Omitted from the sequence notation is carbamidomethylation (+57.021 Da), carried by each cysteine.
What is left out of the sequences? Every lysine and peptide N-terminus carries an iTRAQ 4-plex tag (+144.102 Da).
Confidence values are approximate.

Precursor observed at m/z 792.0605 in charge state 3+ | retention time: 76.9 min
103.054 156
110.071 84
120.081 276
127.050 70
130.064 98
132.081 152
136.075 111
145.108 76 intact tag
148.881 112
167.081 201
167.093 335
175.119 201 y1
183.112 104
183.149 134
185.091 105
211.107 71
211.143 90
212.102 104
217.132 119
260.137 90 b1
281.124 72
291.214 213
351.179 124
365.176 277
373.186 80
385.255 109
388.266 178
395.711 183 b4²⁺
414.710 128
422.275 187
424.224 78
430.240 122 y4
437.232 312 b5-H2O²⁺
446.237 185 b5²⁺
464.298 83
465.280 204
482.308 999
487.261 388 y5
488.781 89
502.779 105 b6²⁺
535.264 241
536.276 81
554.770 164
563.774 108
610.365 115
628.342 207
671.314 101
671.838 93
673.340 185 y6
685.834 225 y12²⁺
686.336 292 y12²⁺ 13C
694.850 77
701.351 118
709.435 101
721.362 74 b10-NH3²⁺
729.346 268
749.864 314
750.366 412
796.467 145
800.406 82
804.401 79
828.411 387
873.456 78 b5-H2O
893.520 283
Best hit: DKEETLPLEDGWWGPGTR
Match confidence: high
Next best: none close
PTMs: only the fixed ones | Formula: C101[13C]6H160N26[15N]2O33 | Calculated monoisotopic mass: 2373.1845 Da | Precursor mass error: -10.4 ppm | Intensity explained: 23% | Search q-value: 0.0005 | Protein match: Epoxide hydrolase 1 (EPHX1, P07099) | Precursor neutral mass: 2373.160 Da | Stretches of unproven order: K2-E4, P7-W12, P15-T17

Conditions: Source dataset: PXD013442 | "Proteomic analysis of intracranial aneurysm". Sample from Homo sapiens. Sample details: material: brain vessel tissue; groups in itraq mix: control and three intracranial aneurysm subgroups (pooled). Proteins were proteolysed with trypsin. Tandem mass spectra were obtained on LTQ Orbitrap by means of HCD fragmentation.